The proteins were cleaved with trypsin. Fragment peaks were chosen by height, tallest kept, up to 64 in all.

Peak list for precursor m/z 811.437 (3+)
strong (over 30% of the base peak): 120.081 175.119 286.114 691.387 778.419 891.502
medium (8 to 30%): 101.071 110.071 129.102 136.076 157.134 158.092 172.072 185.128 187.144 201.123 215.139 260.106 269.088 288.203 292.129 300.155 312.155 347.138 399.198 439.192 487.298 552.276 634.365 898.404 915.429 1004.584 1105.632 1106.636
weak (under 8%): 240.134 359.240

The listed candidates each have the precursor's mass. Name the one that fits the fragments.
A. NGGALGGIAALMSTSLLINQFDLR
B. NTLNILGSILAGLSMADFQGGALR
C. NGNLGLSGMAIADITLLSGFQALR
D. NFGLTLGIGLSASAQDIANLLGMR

Answer: C
Ion matches (b and y): 3 for A, 3 for B, 14 for C and 1 for D.

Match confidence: 0.99
Interpreted peaks: 101.071: immonium Q; 120.081: immonium F; 157.134: internal AI-CO; 158.092: y1-NH3; 172.072: b2; 175.119: y1; 185.128: internal AI; 187.144: internal IT-CO; 201.123: internal LS; 215.139: internal IT; 260.106: internal GMA; 269.088: b3-NH3; 286.114: b3; 288.203: y2; 292.129: internal SGF; 300.155: internal IAD; 347.138: internal SGMA; 359.240: y3; 399.198: b4; 439.192: b5-NH3; 487.298: y4; 552.276: b6-NH3; 634.365: y5; 691.387: y6; 778.419: y7; 891.502: y8; 898.404: b10-NH3; 915.429: b10; 1004.584: y9; 1105.632: y10; 1106.636: y10 M+1